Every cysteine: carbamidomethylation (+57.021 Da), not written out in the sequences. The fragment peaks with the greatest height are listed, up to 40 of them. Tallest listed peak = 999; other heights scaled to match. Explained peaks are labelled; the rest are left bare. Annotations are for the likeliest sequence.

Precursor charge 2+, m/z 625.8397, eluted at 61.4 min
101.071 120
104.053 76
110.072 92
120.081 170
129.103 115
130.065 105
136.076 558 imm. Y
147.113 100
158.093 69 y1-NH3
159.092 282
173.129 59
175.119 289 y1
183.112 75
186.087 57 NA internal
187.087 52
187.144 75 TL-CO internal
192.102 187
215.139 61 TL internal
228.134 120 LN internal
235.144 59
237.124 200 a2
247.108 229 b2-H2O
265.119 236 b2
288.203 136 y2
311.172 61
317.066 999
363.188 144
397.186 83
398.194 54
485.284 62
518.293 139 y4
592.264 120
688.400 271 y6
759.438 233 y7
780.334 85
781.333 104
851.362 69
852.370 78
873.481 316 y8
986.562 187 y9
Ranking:
1. YTLNAGITELR: secure
Modifications: none
Molecular formula: C55H91N15O18
Precursor error: -1.4 ppm
Explained intensity: 49%
Cleavages seen: 7 of 10
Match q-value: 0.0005

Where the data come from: The origin of the sample is Arabidopsis thaliana. Proteins were subjected to digestion with trypsin. Instrument: Q Exactive HF-X; fragmentation: HCD.